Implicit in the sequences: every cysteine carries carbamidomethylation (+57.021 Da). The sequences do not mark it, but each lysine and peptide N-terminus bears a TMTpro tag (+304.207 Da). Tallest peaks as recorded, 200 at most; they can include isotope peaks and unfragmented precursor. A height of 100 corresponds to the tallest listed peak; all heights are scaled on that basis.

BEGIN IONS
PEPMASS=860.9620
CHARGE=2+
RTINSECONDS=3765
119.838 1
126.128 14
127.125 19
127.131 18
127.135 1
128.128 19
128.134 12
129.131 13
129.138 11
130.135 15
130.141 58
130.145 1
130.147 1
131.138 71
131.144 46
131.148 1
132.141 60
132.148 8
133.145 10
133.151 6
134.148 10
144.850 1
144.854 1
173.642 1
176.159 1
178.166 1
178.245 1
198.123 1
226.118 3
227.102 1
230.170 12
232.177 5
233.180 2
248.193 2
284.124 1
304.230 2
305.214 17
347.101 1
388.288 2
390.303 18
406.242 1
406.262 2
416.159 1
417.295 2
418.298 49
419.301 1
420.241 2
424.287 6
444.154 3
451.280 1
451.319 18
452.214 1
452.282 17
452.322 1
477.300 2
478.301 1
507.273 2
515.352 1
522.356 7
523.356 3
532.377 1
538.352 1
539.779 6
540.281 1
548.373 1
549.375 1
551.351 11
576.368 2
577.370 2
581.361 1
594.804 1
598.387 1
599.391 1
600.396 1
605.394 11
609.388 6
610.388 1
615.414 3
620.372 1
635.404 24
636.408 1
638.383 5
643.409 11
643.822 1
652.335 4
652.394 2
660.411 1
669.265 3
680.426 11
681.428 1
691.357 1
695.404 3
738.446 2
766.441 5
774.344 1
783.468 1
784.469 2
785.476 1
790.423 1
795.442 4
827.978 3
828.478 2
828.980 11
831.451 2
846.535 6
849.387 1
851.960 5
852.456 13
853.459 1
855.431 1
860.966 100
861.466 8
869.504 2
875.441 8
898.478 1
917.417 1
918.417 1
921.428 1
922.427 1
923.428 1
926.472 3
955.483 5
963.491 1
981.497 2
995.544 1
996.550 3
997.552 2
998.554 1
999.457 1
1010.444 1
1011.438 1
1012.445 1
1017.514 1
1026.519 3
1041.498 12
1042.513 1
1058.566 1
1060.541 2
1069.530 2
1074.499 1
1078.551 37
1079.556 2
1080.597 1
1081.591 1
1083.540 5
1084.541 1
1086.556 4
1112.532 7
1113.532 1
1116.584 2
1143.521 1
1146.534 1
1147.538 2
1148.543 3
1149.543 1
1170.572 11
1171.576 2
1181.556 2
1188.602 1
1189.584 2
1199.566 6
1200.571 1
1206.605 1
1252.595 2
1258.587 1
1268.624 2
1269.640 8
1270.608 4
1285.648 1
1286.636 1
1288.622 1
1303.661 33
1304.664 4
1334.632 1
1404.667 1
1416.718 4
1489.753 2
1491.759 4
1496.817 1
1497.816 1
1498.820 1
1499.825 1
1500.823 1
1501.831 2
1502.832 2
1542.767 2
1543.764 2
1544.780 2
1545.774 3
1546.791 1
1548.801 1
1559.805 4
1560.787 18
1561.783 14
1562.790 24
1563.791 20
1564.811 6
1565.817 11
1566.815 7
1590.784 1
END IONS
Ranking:
  FVSGACDASAK - 0.99
Mods: only the fixed ones
Formula: C62[13C]14H123N15[15N]4O23S
Explained intensity: 58%
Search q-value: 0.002
Source protein: Guanine nucleotide-binding protein G(I)/G(S)/G(T) subunit beta-1 (GNB1, P62873)
Measured neutral mass: 1719.909 Da
Assigned peaks: 860.966 -> parent++, 131.138 -> tag reporter, 132.141 -> tag reporter, 130.141 -> tag reporter, 131.144 -> tag reporter, 128.128 -> tag reporter, 127.125 -> tag reporter, 451.319 -> y1, 127.131 -> tag reporter, 452.282 -> b1, 305.214 -> cleaved tag, 130.135 -> tag reporter, 126.128 -> tag reporter, 852.456 -> parent-NH3++, 129.131 -> tag reporter, 1041.498 -> b7, 128.134 -> tag reporter, 680.426 -> y4, 129.138 -> tag reporter, 1170.572 -> y9, 551.351 -> b2, 133.145 -> tag reporter, 134.148 -> tag reporter, 132.148 -> tag reporter, 861.466 -> parent++ isotope, 1269.640 -> y10, 1112.532 -> b8, 522.356 -> y2, 133.151 -> tag reporter, 609.388 -> y3, 1199.566 -> b9, 424.287 -> a1, 766.441 -> b5, 1083.540 -> y8, 955.483 -> y6, 638.383 -> b3, 851.960 -> parent-H2O++, 1270.608 -> b10, 695.404 -> b4, 523.356 -> y2 isotope, 926.472 -> b6, 1026.519 -> y7, 1252.595 -> b10-H2O, 738.446 -> a5, 1181.556 -> b9-H2O, 1171.576 -> a9, 452.322 -> y1 isotope, 610.388 -> y3 isotope, 1084.541 -> a8, 898.478 -> a6, 1113.532 -> b8 isotope, 130.145 -> tag reporter, 127.135 -> tag reporter, 1200.571 -> b9 isotope, 130.147 -> tag reporter, 131.148 -> tag reporter, 620.372 -> b3-H2O, 681.428 -> y4 isotope, 347.101 -> internal ACD

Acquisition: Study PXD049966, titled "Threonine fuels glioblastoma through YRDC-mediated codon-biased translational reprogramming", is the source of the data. The specimen is from Homo sapiens. Recorded for this sample: strain: GSC456; material: glioblastoma stem cells; health: glioblastoma; fraction: 04. Digestion: trypsin. Measured on Orbitrap Fusion Lumos (HCD).